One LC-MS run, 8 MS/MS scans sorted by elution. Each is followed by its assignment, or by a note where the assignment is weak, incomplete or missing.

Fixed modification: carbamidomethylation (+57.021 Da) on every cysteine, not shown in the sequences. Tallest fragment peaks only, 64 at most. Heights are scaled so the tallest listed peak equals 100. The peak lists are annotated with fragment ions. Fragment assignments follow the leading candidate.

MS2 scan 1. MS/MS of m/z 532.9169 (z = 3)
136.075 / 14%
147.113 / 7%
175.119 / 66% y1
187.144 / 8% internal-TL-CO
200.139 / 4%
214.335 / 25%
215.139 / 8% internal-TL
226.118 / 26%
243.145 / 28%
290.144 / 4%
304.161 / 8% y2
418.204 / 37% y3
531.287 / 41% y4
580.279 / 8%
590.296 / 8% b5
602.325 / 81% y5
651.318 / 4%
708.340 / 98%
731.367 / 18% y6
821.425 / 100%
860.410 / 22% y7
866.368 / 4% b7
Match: KTLCSM[+15.9949]EEAINER (99%)
Measured neutral mass: 1595.729 Da

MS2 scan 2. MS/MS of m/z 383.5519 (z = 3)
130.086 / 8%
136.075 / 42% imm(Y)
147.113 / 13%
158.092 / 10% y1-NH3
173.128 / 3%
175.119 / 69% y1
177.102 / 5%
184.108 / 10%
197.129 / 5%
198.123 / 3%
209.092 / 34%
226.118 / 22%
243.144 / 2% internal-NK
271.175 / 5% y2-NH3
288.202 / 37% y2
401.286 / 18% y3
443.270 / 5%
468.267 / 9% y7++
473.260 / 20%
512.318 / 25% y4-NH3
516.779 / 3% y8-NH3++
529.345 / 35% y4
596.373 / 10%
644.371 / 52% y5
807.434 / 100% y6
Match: VNKYN[+0.9840]QLLR (98%)
Measured neutral mass: 1147.634 Da

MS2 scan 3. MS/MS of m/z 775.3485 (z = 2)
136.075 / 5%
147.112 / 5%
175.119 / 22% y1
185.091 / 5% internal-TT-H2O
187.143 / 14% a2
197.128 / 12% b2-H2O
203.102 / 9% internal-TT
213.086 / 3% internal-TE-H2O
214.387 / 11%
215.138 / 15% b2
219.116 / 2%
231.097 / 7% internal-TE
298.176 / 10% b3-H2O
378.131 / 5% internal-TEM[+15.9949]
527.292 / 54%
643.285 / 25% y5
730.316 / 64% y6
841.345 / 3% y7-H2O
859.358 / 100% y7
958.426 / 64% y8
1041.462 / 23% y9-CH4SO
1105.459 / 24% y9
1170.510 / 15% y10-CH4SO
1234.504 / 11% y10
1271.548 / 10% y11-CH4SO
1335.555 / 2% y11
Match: LTTEM[+15.9949]VESGM[+31.9898]FTR (85%); alternatively anything else (15%)
Measured neutral mass: 1548.682 Da

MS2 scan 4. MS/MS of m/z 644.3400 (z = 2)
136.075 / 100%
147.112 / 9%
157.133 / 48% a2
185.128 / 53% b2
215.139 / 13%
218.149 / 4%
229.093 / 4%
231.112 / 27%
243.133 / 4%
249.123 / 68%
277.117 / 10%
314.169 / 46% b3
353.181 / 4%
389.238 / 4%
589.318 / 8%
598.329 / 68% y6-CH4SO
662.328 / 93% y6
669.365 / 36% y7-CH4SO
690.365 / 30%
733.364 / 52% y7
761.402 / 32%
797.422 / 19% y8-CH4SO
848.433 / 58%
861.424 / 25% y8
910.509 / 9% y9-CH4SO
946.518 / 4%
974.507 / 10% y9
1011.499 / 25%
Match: ALELQAPGVM[+15.9949]SR (80%); alternatively ALELQAPGVM[+31.9898]AR (5%)
Measured neutral mass: 1286.665 Da

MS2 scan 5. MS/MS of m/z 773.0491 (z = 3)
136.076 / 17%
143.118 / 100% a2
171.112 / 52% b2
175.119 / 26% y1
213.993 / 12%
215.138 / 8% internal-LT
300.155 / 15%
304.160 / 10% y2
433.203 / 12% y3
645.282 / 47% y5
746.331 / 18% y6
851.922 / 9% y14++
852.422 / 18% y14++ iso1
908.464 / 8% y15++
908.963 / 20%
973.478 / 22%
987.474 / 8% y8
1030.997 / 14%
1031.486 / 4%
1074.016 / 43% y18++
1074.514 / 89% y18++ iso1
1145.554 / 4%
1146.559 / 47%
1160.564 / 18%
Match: AVSN[+0.9840]EIVRFPTDQLTPDQ[+0.9840]ER (25%); alternatively AVSNEIVRFPTDQ[+0.9840]LTPDQ[+0.9840]ER (20%); alternatively anything else (55%)
Measured neutral mass: 2316.125 Da

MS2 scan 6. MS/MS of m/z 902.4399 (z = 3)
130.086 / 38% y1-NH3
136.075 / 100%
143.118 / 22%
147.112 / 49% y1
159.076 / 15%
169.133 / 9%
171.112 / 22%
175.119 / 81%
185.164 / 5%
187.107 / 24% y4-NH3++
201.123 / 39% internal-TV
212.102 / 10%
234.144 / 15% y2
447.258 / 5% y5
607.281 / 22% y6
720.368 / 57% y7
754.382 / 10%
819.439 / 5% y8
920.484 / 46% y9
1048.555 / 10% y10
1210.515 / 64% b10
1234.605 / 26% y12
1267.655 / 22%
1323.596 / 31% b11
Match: TTFREETETDLFGEQTVLCGGVSK isolated at M+1 (90%)
Measured neutral mass: 2704.298 Da (M+1 peak)

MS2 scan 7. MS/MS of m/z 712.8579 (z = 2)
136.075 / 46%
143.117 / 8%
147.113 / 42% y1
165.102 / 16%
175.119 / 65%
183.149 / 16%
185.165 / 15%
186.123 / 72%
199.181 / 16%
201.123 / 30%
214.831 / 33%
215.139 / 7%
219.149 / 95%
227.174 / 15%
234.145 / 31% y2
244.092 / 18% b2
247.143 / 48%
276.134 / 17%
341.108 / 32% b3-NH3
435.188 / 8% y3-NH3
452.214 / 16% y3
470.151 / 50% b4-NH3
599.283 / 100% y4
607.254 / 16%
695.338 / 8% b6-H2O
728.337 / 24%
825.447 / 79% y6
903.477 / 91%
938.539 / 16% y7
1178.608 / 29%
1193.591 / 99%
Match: QDNEILIFW[+31.9898]SK (90%)
Measured neutral mass: 1423.701 Da

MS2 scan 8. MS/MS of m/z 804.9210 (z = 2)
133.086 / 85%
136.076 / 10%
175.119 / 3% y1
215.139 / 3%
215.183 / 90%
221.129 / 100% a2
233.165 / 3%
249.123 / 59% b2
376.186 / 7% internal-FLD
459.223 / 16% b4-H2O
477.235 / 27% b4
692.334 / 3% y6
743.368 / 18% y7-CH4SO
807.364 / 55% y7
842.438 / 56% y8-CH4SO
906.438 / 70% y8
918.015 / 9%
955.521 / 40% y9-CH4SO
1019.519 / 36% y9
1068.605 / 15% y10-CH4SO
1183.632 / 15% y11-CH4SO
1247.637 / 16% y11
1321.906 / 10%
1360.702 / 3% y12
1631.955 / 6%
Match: TFLDLLVDQ[+0.9840]VM[+15.9949]AAR (90%)
Measured neutral mass: 1607.827 Da

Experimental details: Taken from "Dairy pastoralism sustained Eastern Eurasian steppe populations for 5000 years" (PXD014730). Sample details: organism: Homo sapiens (ancient); material: dental calculus; extract: demineralized, SP3 protein extraction. Proteolysis was carried out with trypsin. Instrument for these spectra: Q Exactive.